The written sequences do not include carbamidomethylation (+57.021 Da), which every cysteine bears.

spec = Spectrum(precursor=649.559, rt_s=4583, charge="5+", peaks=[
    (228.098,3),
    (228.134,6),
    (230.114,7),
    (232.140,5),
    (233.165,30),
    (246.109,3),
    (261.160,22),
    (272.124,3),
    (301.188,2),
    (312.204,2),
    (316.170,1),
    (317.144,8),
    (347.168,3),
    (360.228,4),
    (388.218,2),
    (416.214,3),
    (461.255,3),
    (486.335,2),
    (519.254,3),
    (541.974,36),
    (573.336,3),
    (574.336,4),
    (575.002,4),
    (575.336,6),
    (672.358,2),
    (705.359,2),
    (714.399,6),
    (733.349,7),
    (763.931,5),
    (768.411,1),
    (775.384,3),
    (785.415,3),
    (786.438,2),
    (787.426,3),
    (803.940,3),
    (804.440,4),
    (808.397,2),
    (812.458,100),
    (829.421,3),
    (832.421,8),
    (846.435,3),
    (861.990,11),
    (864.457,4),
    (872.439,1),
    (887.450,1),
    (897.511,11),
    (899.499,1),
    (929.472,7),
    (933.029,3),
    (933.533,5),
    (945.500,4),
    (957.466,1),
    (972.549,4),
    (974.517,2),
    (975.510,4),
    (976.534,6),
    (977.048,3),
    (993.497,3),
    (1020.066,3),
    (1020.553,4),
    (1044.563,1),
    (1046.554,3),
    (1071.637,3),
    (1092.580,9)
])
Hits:
- LFVDGKEFGVLSSAAVPVEVRPGEHHLVVR - 90%
PTMs: none; Elemental formula: C148H235N41O41; Theoretical neutral mass: 3242.7564 Da; Explained intensity: 72%; Cleavages seen: 14 of 29; From protein: PEGA domain-containing protein (MXAN_5738, Q1D0E8); Residues: 97-126; Species: Myxococcus xanthus; Neutral mass: 3242.759 Da
Labelled peaks:
812.458 y14^2+
541.974 y14^3+
233.165 a2
261.160 b2
861.990 y15^2+
897.511 y16^2+
1092.580 b10
317.144 int(SSAA)
230.114 int(SAA)
714.399 y12^2+
976.534 y18^2+
575.336 y15^3+ isotope
763.931 y13^2+
933.533 y17^2+ isotope
575.002 y15^3+
804.440 y14-NH3^2+ isotope
360.228 b3
1020.066 y19^2+
246.109 int(SSA)
272.124 int(VDG)
993.497 b9
803.940 y14-NH3^2+
228.098 int(SSA-H2O)
933.029 y17^2+
486.335 y4
312.204 y5^2+

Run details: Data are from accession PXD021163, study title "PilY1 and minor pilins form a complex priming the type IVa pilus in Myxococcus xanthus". The sample comes from Myxococcus xanthus DK 1622. Conditions of this sample: strain: DK1622 derivative. Digestion enzyme: trypsin. The mass spectrometer used for acquisition was Q Exactive.